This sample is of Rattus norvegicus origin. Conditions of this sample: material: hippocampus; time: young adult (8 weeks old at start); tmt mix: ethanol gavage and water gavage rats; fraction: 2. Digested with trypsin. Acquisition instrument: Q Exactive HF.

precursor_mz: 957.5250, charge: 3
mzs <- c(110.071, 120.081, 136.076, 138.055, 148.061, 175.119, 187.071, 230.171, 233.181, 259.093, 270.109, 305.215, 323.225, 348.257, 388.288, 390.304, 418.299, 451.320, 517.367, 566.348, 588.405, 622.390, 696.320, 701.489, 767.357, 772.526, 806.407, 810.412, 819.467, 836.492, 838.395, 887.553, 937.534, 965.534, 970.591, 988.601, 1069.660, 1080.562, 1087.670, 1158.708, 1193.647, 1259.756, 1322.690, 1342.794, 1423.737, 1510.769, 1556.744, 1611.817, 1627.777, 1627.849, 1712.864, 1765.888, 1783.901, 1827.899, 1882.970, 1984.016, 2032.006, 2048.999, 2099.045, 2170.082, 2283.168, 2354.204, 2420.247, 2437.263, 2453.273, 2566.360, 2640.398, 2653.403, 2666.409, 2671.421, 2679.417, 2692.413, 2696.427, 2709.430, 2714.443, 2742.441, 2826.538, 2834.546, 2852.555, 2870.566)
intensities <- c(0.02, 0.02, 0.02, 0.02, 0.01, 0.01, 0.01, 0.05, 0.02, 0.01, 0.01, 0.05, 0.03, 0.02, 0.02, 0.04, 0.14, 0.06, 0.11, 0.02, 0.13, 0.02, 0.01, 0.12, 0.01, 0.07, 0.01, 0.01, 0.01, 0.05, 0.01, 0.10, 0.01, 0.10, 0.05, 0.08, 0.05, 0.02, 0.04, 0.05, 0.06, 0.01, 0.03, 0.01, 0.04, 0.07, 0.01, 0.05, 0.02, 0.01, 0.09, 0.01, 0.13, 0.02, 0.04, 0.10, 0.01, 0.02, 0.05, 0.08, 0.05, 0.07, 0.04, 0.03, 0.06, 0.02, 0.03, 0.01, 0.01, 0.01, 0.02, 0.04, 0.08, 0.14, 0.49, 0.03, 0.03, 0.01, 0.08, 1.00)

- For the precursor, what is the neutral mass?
  The value is 2869.553 Da, the product of (m/z − 1.00728) and 3.

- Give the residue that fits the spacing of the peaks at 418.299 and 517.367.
  Peak-to-peak difference 99.068; matches valine (V), residue mass 99.068.

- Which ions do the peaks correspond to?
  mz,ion
451.320,y1 +K[+304.2071]
566.348,y2 +D
836.492,y4 +NR
965.534,y5 +E
1080.562,y6 +D
1193.647,y7 +L
1322.690,y8 +E
1423.737,y9 +T
1510.769,y10 +S
1611.817,y11 +T
806.407,y11++
1712.864,y12 +T
1783.901,y13 +A
1882.970,y14 +V
1984.016,y15 +T
2099.045,y16 +D
2170.082,y17 +A
2283.168,y18 +L
2354.204,y19 +A
2453.273,y20 +V
418.299,b1 +[+304.2071]-L
517.367,b2 +V
588.405,b3 +A
701.489,b4 +L
772.526,b5 +A
887.553,b6 +D
988.601,b7 +T
1087.670,b8 +V
1158.708,b9 +A
1259.756,b10 +T
2420.247,b20
819.467,y4-NH3
1765.888,y13-H2O
970.591,b7-H2O
1069.660,b8-H2O
1342.794,b11-H2O
390.304,a1
2870.566,precursor
187.071,int(AD)
305.215,cleaved tag

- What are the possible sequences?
  [+304.2071]-LVALADTVATTSTELDENRDK[+304.2071]
Probability: 99%

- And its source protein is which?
  Dmx-like 2 (Dmxl2, F1M3W5), residues 1535 to 1555.

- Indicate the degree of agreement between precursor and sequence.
  The deviation from the calculated m/z of 957.5249 is +0.1 ppm.

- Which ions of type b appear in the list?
  b1, b2, b3, b4, b5, b6, b7, b8, b9, b10 and b20.